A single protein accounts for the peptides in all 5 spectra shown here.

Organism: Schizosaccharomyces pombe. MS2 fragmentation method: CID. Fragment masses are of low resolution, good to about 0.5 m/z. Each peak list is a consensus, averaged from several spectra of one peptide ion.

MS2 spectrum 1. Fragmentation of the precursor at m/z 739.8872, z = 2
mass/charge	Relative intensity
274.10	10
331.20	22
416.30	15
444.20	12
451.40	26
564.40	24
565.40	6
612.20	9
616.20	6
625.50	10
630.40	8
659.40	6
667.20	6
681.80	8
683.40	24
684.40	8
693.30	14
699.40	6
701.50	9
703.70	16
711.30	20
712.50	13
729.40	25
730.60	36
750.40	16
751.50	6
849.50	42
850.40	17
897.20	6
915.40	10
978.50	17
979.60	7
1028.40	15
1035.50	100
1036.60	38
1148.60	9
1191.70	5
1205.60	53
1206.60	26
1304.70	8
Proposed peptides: {"IC(+57.02)GIGEVGEIYLR": "very strong, 99%"}
Annotated peaks: b2 274.10, b3 331.20, a4 or y7-H2O^2 416.30, b4 444.20, y3 451.40, y4 564.40, y4 13C 565.40, b6-H2O 612.20, b6 630.40, y12^2 683.40, y5 693.30, b7-H2O 711.30, b7 729.40, precursor-H2O^2 730.60, y6 750.40, y6 13C 751.50, y7 849.50, y7 13C 850.40, b9 915.40, y8 978.50, y8 13C 979.60, b10 1028.40, y9 1035.50, y9 13C 1036.60, y10 1148.60, b11 1191.70, y11 1205.60, y11 13C 1206.60, b12 1304.70

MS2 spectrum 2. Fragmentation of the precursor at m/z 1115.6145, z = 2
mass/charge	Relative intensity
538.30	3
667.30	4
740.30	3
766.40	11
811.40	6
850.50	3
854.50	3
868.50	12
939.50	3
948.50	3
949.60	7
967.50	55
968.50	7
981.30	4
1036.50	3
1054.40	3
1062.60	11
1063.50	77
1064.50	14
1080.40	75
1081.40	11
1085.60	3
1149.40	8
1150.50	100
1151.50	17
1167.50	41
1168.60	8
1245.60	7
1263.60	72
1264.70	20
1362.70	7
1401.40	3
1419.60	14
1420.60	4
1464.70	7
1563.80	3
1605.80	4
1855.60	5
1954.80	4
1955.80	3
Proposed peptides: {"ALVVLEDAGVLSPTVVEYVEK": "very strong, 99%"}
Annotated peaks: y4 538.30, y5 667.30, b7 740.30, y6 766.40, b8 811.40, b9-H2O 850.50, b9 868.50, a10 939.50, y8-H2O 948.50, b10 967.50, b10 13C 968.50, b11-H2O 1062.60, y9 1063.50, y9 13C 1064.50, b11 or y20^2 1080.40, b12-H2O 1149.40, y10 1150.50, y10 13C 1151.50, b12 1167.50, b12 13C 1168.60, y11-H2O 1245.60, y11 1263.60, y12 1362.70, y13 1419.60, y13 13C 1420.60, b15 1464.70, b16 1563.80, y15 1605.80, b19 1954.80, b19 13C 1955.80

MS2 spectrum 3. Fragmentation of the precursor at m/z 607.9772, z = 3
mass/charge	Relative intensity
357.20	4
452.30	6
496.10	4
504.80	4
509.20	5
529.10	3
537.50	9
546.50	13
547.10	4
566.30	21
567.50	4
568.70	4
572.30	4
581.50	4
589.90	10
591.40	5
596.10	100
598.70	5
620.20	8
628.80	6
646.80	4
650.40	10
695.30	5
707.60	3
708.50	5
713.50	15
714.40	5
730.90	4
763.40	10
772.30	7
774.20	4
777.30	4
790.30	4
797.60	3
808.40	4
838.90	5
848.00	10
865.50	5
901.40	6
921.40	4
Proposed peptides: {"FNQFLGTLSTFGFNTK": "very strong, 99%"}
Annotated peaks: b9^2 504.80, b4 537.50, b10-H2O^2 546.50, y5 566.30, b5 650.40, y6 713.50, y6 13C 714.40, b13^2 730.90, b7 808.40, y8 901.40, b8 921.40

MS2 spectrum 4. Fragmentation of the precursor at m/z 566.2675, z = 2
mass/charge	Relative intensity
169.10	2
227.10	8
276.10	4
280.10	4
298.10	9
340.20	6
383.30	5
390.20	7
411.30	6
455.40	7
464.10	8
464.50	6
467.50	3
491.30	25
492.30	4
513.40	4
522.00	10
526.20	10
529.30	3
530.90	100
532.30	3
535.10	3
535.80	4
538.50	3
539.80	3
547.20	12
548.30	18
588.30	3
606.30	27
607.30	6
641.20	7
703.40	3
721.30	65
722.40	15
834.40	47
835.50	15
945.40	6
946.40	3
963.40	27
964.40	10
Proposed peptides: {"APELDDTNTR": "very strong, 99%"}
Annotated peaks: b2 169.10, y2 276.10, b3-H2O 280.10, b3 298.10, a4 383.30, y3 390.20, b4 411.30, y4 491.30, y4 13C 492.30, y9-H2O^2 522.00, b5 526.20, y9^2 530.90, y5-H2O 588.30, y5 606.30, y5 13C 607.30, b6 641.20, y6-H2O 703.40, y6 721.30, y6 13C 722.40, y7 834.40, y7 13C 835.50, y8-H2O 945.40, y8 963.40, y8 13C 964.40

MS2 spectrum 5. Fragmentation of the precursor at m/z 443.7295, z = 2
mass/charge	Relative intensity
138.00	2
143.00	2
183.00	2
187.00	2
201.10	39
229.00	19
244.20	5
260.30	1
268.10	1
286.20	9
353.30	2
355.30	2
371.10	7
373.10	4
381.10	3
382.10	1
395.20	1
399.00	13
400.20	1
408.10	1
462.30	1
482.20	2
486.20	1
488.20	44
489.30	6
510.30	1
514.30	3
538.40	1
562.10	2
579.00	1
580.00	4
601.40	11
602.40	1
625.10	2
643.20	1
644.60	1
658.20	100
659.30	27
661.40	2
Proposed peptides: {"DLGIDEPK": "very strong, 99%"}
Annotated peaks: a2 201.10, b2 229.00, y2 244.20, b3 286.20, y3-H2O 355.30, a4 371.10, y3 373.10, b4-H2O 381.10, b4 399.00, y4 488.20, y4 13C 489.30, b5 514.30, y5 601.40, y5 13C 602.40, b6-H2O 625.10, y6 658.20, y6 13C 659.30

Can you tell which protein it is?
L-2-aminoadipate reductase (lys1, P40976).

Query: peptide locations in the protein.
ALVVLEDAGVLSPTVVEYVEK (387-407), ICGIGEVGEIYLR (657-669), DLGIDEPK (998-1005), FNQFLGTLSTFGFNTK (1281-1296), APELDDTNTR (1337-1346).

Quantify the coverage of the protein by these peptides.
68/1419 residues (5%).